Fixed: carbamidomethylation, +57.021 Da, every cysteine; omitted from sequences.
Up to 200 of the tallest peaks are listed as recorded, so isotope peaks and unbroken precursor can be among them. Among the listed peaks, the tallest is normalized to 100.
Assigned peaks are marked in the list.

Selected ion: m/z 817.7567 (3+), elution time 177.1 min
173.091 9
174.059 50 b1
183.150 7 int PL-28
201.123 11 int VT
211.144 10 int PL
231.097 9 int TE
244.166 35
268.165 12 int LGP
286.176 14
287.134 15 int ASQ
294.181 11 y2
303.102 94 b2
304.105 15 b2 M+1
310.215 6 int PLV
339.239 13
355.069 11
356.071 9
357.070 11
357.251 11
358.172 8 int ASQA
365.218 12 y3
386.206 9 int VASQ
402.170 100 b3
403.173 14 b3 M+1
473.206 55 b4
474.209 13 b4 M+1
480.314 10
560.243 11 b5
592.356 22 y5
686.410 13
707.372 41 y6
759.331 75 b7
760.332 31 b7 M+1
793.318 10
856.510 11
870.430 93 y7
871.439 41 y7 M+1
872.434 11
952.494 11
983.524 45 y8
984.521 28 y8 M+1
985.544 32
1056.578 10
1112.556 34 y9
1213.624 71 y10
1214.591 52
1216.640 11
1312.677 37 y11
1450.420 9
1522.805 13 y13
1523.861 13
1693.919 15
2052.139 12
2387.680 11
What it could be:
1. (+42.01)-MEVASQALGPLVTELYDVQAFK: almost certain
Mods: acetylation on the N-terminus | Chemical formula: C111H175N25O35S | Calculated monoisotopic mass: 2450.2403 Da | Explained intensity: 74% | Bonds covered: 16 of 21 | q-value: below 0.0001 | Protein's organism: Mus musculus

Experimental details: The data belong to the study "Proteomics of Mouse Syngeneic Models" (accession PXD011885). Sampled organism(s): Mus musculus. Cleavage enzyme: trypsin. Fragmentation by HCD; spectra measured on Q Exactive.